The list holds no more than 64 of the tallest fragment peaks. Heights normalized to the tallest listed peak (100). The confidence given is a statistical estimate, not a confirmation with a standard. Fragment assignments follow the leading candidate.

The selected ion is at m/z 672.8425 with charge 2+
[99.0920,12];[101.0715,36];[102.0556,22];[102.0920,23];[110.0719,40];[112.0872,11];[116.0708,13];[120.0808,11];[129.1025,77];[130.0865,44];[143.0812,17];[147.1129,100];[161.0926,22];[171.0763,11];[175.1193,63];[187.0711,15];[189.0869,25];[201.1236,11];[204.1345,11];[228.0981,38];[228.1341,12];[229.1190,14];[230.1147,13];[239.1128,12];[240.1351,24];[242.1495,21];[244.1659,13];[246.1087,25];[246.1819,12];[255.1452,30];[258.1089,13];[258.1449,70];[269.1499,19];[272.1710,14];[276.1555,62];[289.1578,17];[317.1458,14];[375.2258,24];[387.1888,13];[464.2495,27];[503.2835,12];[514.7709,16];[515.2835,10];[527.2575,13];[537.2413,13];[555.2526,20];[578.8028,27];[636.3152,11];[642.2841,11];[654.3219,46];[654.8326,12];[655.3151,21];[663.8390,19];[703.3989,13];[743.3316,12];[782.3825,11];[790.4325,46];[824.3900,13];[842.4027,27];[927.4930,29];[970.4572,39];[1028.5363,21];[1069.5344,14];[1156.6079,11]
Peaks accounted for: 101.07 = Imm-Q, 102.06 = Imm-E, 110.07 = Imm-H, 129.10 = y1-18, 130.09 = y1-17, 147.11 = y1, 161.09 = a2, 171.08 = b2-18, 189.09 = b2, 201.12 = TV internal, 228.10 = b3-18, 228.13 = VQ internal, 229.12 = VE internal, 230.11 = TGA internal, 239.11 = TH internal, 246.11 = b3, 258.14 = y2-18, 276.16 = y2, 317.15 = b4, 375.23 = y3, 464.25 = y8^2+, 503.28 = y4, 514.77 = y9^2+, 527.26 = a6, 537.24 = b6-18, 555.25 = b6, 578.80 = y11^2+, 642.28 = b7, 663.84 = prec-18^2+, 703.40 = y6, 743.33 = b8, 790.43 = y7, 824.39 = b9-18, 842.40 = b9, 927.49 = y8, 970.46 = b10, 1028.54 = y9, 1069.53 = b11, 1156.61 = y11
Suggested sequence: STGATHSTVQVEK [0.99]
Elemental formula: C55H93N17O22; Monoisotopic mass: 1343.6681 Da; Error: +1.7 ppm; Bond coverage: 11 of 12; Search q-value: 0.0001; From protein: Proton-coupled zinc antiporter SLC30A5 (slc-30a5, Q8WQB6); Precursor neutral mass: 1343.670 Da; Residues whose order the peaks leave open: S1-T2

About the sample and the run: The study's record names Caenorhabditis elegans and Homo sapiens. Peptides were generated by digestion with trypsin. Data were collected with HCD fragmentation on Q Exactive HF.